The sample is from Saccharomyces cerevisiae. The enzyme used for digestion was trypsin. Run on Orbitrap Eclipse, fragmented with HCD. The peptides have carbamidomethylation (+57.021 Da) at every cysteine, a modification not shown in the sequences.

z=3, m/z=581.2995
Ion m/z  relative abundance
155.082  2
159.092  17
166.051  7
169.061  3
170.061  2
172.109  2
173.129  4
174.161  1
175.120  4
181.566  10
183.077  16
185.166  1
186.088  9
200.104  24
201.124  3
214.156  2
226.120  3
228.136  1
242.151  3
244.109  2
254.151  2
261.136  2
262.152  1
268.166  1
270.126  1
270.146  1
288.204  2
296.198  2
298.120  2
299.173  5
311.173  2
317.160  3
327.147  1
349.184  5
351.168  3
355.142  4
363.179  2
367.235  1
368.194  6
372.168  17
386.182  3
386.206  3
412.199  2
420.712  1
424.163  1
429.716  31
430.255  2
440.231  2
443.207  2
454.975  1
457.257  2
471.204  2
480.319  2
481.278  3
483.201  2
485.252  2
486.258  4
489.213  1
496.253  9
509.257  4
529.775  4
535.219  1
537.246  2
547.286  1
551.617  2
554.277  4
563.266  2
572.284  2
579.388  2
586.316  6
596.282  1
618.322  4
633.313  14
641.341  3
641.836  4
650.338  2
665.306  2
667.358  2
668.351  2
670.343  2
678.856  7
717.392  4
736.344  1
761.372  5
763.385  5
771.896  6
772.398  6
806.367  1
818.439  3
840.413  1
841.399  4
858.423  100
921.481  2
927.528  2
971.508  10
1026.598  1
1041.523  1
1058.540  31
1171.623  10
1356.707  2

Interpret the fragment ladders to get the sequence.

Taking the precursor at m/z 581.2995 with its charge of 3+, we get a neutral mass of 1740.877 Da.

The y-ion series, read from the C-terminus, with a start of 19.018 (water plus a proton):
y1 175.120: +156.102 = R
y2 262.152: +87.032 = S
y3 349.184: +87.032 = S
y4 496.253: +147.069 = F
y5 633.313: +137.060 = H
y6 761.372: +128.059 = Q
y7 858.423: +97.051 = P
y8 971.508: +113.085 = L/I
y9 1058.540: +87.032 = S
y10 1171.623: +113.083 = L/I
y12 1356.707: +185.084 = possibly A + N, or G + Q
Delta (MH+ - last y): 385.18 = an open gap

Here is the b series, read from the N-terminus and starting from a proton (1.007):
b2 200.104: +199.097 = possibly A + Q
b3 386.182: +186.078 = W
b4 443.207: +57.025 = G

The complement of y 1171.623 lies 128.06 from b 443.207: Q

Sequence with mass gaps: [gap 199.097]WGQLSLPQHFSSR. L stands for leucine or isoleucine, which have the same mass.

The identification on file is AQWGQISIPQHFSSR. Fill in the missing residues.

AQ weighs 199.096, for the gap of 199.097.
Total: 1740.870 Da calculated, 1740.877 Da from the precursor.

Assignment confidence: 0.99
Peaks accounted for: 175.12 -> y1, 262.15 -> y2, 349.18 -> y3, 496.25 -> y4, 633.31 -> y5, 317.16 -> y5(2+), 761.37 -> y6, 858.42 -> y7, 429.72 -> y7(2+), 971.51 -> y8, 486.26 -> y8(2+), 1058.54 -> y9, 529.78 -> y9(2+), 1171.62 -> y10, 586.32 -> y10(2+), 1356.71 -> y12, 678.86 -> y12(2+), 771.90 -> y13(2+), 200.10 -> b2, 386.18 -> b3, 443.21 -> b4, 840.41 -> y7-H2O, 841.40 -> y7-NH3, 420.71 -> y7-H2O(2+), 1041.52 -> y9-NH3, 641.34 -> y11-H2O(2+), 641.84 -> y11-NH3(2+), 670.34 -> y12-NH3(2+), 763.39 -> y13-NH3(2+), 183.08 -> b2-NH3, 172.11 -> a2, 173.13 -> IS-CO internal, 186.09 -> GQ internal, 201.12 -> IS internal, 214.16 -> QI-CO internal, 226.12 -> PQ internal, 242.15 -> QI internal, 244.11 -> WG internal, 299.17 -> GQI internal, 363.18 -> PQH internal, 372.17 -> QWG internal, 386.21 -> GQIS internal, 485.25 -> WGQI internal, 159.09 -> imm(W), 772.40 -> y13(2+) M+1